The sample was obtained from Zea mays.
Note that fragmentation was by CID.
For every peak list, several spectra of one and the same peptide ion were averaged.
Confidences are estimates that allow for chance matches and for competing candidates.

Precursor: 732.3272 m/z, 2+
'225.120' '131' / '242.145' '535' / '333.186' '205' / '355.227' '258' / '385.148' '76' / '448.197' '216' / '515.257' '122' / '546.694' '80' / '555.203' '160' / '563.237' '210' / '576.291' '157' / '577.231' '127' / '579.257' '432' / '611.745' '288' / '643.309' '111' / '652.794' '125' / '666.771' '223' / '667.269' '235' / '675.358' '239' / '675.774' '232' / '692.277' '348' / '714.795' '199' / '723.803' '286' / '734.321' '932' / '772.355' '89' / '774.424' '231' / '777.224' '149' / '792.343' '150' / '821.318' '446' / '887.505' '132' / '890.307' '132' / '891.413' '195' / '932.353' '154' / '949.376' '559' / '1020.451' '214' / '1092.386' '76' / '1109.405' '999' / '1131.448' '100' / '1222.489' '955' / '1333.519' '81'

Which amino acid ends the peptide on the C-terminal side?
Lysine [K].

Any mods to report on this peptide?
Yes. Reportable: carbamidomethylation on C4.

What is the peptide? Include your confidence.
1. LQIC[Carbamidomethyl]QEEDDWK (99%)

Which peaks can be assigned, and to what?
  333.186 y2
  563.237 y4
  692.277 y5
  821.318 y6
  949.376 y7
  1109.405 y8
  555.203 y8++
  1222.489 y9
  611.745 y9++
  675.774 y10++
  242.145 b2
  355.227 b3
  515.257 b4
  643.309 b5
  772.355 b6
  1131.448 b9
  932.353 y7-NH3
  1092.386 y8-NH3
  546.694 y8-NH3++
  1333.519 y10-NH3
  666.771 y10-H2O++
  667.269 y10-NH3++
  225.120 b2-NH3
  723.803 prec-NH3++